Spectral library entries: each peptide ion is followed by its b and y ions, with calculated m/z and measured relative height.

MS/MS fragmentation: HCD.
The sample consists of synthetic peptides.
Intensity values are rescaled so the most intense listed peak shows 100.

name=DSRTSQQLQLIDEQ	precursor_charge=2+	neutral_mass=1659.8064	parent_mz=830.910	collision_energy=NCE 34
m/z | INTENSITY (%) | assignment
147.076 | 100 | y1
276.119 | 13 | y2
359.167 | 9 | b3
391.146 | 19 | y3
402.186 | 18 | b7^2
458.728 | 21 | b8^2
460.215 | 4 | b4
504.230 | 7 | y4
522.757 | 16 | b9^2
547.247 | 5 | b5
579.299 | 16 | b10^2
617.314 | 4 | y5
675.306 | 18 | b6
745.373 | 2 | y6
803.364 | 43 | b7
916.448 | 35 | b8
1044.507 | 64 | b9
1157.591 | 47 | b10
1270.675 | 28 | b11
1385.702 | 19 | b12
1514.745 | 3 | b13
$$$$

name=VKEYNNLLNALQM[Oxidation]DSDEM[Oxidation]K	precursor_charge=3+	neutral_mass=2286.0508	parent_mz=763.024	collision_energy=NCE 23
m/z | INTENSITY (%) | assignment
147.113 | 10 | y1
228.171 | 8 | b2
294.148 | 13 | y2
357.213 | 3 | b3
423.191 | 10 | y3
431.227 | 10 | b7^2
444.160 | 13 | y7^2
487.769 | 8 | b8^2
508.189 | 49 | y8^2
520.277 | 5 | b4
538.218 | 13 | y4
544.790 | 28 | b9^2
564.731 | 33 | y9^2
580.309 | 97 | b10^2
600.250 | 21 | y10^2
625.250 | 21 | y5
634.320 | 5 | b5
636.851 | 33 | b11^2
657.271 | 28 | y11^2
700.880 | 23 | b12^2
713.813 | 18 | y12^2
740.277 | 44 | y6
748.362 | 13 | b6
770.355 | 5 | y13^2
774.398 | 15 | b13^2
827.377 | 3 | y14^2
831.911 | 10 | b14^2
861.446 | 28 | b7
875.427 | 8 | b15^2
884.398 | 3 | y15^2
887.312 | 79 | y7
932.941 | 8 | b16^2
974.531 | 28 | b8
1015.371 | 100 | y8
1030.451 | 3 | y17^2
1070.980 | 8 | b18^2
1088.573 | 15 | b9
1128.455 | 23 | y9
1159.611 | 44 | b10
1199.492 | 10 | y10
1272.695 | 23 | b11
1313.535 | 15 | y11
1400.753 | 3 | b12
$$$$

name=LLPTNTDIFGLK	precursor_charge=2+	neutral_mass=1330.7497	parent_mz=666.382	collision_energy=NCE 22
m/z | INTENSITY (%) | assignment
227.175 | 6 | b2
553.298 | 100 | y10^2
609.840 | 2 | y11^2
907.488 | 1 | y8
1105.589 | 11 | y10
$$$$

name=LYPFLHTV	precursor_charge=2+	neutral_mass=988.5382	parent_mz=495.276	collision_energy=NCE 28
m/z | INTENSITY (%) | assignment
110.071 | 4 | imm(H)
118.086 | 5 | y1
219.134 | 6 | y2
277.155 | 22 | b2
356.193 | 19 | y3
357.203 | 99 | y6^2
438.734 | 5 | y7^2
469.277 | 11 | y4
616.345 | 12 | y5
713.398 | 100 | y6
876.461 | 3 | y7
$$$$

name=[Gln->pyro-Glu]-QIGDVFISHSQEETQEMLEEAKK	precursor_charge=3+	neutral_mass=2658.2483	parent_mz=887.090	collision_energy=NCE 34
m/z | INTENSITY (%) | assignment
147.113 | 11 | y1
225.123 | 25 | b2
275.208 | 16 | y2
282.145 | 9 | b3
346.245 | 17 | y3
397.172 | 100 | b4
475.287 | 15 | y4
496.240 | 38 | b5
553.282 | 4 | y9^2
603.805 | 1 | y10^2
604.330 | 18 | y5
643.309 | 11 | b6
717.414 | 16 | y6
756.393 | 2 | b7
777.857 | 1 | b14^2
848.455 | 15 | y7
908.923 | 5 | y15^2
952.439 | 6 | y16^2
977.497 | 16 | y8
980.484 | 2 | b9
1008.981 | 4 | y17^2
1067.516 | 2 | b10
1082.515 | 7 | y18^2
1105.556 | 6 | y9
1132.049 | 1 | y19^2
1195.574 | 3 | b11
1206.604 | 7 | y10
1324.617 | 5 | b12
1335.646 | 4 | y11
1453.659 | 4 | b13
1464.689 | 3 | y12
1554.707 | 1 | b14
1592.747 | 1 | y13
1679.779 | 4 | y14
$$$$

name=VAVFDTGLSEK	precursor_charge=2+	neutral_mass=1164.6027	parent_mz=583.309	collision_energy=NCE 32
m/z | INTENSITY (%) | assignment
147.113 | 5 | y1
171.113 | 82 | b2
270.181 | 18 | b3
276.155 | 3 | y2
363.187 | 17 | y3
448.722 | 4 | y8^2
476.271 | 4 | y4
498.256 | 2 | y9^2
533.293 | 11 | y5
633.324 | 2 | b6
634.341 | 35 | y6
749.368 | 59 | y7
896.436 | 100 | y8
995.504 | 52 | y9
1066.542 | 26 | y10
$$$$

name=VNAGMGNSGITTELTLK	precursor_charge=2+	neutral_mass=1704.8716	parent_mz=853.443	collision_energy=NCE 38
m/z | INTENSITY (%) | assignment
147.113 | 31 | y1
214.119 | 100 | b2
260.197 | 27 | y2
285.156 | 22 | b3
342.177 | 21 | b4
361.245 | 44 | y3
473.218 | 4 | b5
474.329 | 40 | y4
530.239 | 3 | b6
603.371 | 20 | y5
644.282 | 2 | b7
704.419 | 26 | y6
805.467 | 59 | y7
918.551 | 9 | y8
975.572 | 28 | y9
1062.604 | 23 | y10
1176.647 | 8 | y11
1233.668 | 26 | y12
1364.709 | 5 | y13
1421.730 | 7 | y14
1492.768 | 2 | y15
$$$$